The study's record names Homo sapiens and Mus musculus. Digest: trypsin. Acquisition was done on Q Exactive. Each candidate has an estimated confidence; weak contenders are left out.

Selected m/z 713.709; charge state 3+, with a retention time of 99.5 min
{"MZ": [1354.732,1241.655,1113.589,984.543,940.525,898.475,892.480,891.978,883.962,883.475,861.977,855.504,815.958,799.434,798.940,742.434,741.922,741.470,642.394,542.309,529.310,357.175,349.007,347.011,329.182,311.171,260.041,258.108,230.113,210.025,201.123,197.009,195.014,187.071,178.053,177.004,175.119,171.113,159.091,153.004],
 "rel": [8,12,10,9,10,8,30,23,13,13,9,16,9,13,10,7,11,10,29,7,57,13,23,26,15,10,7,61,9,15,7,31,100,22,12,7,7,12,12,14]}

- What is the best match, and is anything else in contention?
  ADAVWNKIQEENVIPREK
Match confidence: high

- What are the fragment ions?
  W immonium	159.091
int(AV)	171.113
b2	187.071
a3	230.113
b3	258.108
a4	329.182
b4	357.175
y4	529.310
int(WNKI)	542.309
y5	642.394
y12++	741.922
y13++	798.940
y7	855.504
y14++	891.978
y14++ iso1	892.480
b8	898.475
y8	984.543
y9	1113.589
y10	1241.655
y11	1354.732

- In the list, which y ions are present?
  y4, y5, y7, y8, y9, y10, y11, y12, y13 and y14.

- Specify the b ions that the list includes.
  b2, b3, b4 and b8.